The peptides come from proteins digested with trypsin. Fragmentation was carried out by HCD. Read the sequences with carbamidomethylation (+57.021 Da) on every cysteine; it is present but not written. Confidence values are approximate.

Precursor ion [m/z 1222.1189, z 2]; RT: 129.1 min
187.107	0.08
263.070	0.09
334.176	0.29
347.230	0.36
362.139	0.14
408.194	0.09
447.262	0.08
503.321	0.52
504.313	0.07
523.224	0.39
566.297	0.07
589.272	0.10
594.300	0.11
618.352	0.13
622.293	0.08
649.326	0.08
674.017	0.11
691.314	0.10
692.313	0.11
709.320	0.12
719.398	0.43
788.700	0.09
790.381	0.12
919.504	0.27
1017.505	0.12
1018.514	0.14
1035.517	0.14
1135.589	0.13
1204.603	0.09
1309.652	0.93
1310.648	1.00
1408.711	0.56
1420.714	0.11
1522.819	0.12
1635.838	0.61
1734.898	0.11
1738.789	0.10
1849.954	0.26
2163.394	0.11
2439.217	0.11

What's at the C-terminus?
K, lysine.

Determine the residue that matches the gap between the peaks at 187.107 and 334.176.
The residue mass of phenylalanine (F) is 147.068, which matches the gap of 147.069.

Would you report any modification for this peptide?
Yes, it carries oxidation on M5.

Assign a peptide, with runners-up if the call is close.
SVFLM[Oxidation]DVNLVSSSETVTDGVSLK
Conf.: 99%
Other possibilities: -

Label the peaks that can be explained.
187.107 -> b2 | 263.070 -> internal M[Oxidation]D | 334.176 -> b3 | 347.230 -> y3 | 362.139 -> internal M[Oxidation]DV | 408.194 -> internal FLM[Oxidation] | 447.262 -> b4 | 503.321 -> y5 | 523.224 -> internal FLM[Oxidation]D | 594.300 -> b5 | 618.352 -> y6 | 691.314 -> b6-H2O | 709.320 -> b6 | 719.398 -> y7 | 790.381 -> b7-H2O | 919.504 -> y9 | 1017.505 -> b9-H2O | 1018.514 -> b9-H2O isotope | 1035.517 -> b9 | 1135.589 -> y11 | 1204.603 -> b11-NH3 | 1309.652 -> y13 | 1310.648 -> y13 isotope | 1408.711 -> y14 | 1635.838 -> y16 | 1734.898 -> y17 | 1849.954 -> y18